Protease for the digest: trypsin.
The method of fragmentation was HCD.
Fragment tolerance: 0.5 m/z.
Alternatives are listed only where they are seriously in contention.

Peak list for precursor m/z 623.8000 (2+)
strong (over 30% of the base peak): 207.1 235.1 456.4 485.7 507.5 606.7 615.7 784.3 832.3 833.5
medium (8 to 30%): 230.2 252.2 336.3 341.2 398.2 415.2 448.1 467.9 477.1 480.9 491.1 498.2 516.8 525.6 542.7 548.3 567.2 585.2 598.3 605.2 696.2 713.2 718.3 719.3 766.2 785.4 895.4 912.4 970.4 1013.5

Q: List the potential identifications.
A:
- YNHNLNTSQR | near certain

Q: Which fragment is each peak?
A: 491.1 y4, 605.2 y5, 718.3 y6, 832.3 y7, 485.7 y8(2+), 415.2 b3, 398.2 b3-17, 615.7 precursor-17(2+)

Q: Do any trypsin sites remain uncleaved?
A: Missed sites: 0.

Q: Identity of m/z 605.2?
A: You are looking at y5 at m/z 605.2, which corresponds to the last 5 residues (NTSQR), charge 1+.

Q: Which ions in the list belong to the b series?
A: b3.